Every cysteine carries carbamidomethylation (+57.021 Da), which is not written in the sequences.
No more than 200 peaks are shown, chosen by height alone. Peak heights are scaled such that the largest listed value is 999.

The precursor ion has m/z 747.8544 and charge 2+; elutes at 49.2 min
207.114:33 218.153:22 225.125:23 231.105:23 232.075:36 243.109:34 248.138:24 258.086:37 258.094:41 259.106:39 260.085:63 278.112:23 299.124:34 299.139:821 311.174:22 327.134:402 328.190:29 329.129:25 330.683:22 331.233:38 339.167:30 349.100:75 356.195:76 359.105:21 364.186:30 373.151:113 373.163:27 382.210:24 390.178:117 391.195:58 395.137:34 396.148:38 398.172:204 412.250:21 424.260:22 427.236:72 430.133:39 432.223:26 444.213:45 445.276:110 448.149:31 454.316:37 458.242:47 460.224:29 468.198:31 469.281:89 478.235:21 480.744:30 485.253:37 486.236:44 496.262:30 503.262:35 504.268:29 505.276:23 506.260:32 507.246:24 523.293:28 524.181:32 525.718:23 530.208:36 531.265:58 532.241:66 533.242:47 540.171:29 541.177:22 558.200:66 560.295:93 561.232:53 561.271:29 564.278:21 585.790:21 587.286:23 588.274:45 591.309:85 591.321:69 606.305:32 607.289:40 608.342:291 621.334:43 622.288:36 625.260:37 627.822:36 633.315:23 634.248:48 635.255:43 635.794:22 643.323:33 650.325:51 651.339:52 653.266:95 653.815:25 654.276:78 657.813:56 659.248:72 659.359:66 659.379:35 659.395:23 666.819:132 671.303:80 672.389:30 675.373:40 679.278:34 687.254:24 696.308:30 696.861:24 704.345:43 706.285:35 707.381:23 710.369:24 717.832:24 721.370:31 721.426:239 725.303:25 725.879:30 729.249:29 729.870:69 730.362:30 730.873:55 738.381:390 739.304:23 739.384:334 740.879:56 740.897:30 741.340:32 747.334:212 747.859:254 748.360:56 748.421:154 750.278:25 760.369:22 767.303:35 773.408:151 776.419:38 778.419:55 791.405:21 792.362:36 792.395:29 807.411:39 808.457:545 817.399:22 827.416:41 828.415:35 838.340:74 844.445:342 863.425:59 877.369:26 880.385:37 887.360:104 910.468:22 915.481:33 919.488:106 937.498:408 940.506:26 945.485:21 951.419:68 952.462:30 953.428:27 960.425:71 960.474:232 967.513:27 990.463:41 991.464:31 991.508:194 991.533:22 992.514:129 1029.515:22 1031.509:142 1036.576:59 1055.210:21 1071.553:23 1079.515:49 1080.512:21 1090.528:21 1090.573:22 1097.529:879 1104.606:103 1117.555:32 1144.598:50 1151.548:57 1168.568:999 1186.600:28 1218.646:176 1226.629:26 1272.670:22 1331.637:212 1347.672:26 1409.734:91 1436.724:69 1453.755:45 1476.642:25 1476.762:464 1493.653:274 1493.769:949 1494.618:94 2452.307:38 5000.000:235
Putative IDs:
  YYACESLYNIAK, probability 0.99
Modified residues: only the fixed ones; Formula: C68H99N15O21S; Calculated mass: 1493.6861 Da; Error: +5.5 ppm; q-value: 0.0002; Order not shown by the fragments: A11-K12
Fragment ions:
* 218.153 = y2
* 232.075 = int. AC
* 278.112 = int. YN
* 299.139 = a2
* 327.134 = b2
* 331.233 = y3
* 364.186 = int. SLY
* 391.195 = int. LYN
* 395.137 = int. YAC
* 398.172 = b3
* 445.276 = y4
* 448.149 = int. ACES
* 524.181 = int. YACE
* 530.208 = a4
* 558.200 = b4
* 591.309 = y5-NH3
* 608.342 = y5
* 721.426 = y6
* 808.457 = y7
* 887.360 = b7
* 919.488 = y8-H2O
* 937.498 = y8
* 1079.515 = y9-H2O
* 1080.512 = y9-H2O isotope
* 1097.529 = y9
* 1151.548 = y10-NH3
* 1168.568 = y10
* 1331.637 = y11
Further peaks fit a co-eluting peptide: QFNLFANVRPCK [z=2] - b3 390.178, b4 503.262, y4 560.295, b5 650.325, b6 721.370, y6 773.408, y7 844.445, y8 991.508, b9 1090.573, y9 1104.606, y10 1218.646

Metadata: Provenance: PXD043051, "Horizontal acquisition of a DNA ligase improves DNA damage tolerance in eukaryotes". Organism of origin: Adineta vaga. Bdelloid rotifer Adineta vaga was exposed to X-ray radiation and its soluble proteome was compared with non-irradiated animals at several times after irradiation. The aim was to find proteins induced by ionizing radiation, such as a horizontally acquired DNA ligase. The sample: material: whole animal soluble protein extract. Digestion: trypsin. Instrument used: timsTOF Pro.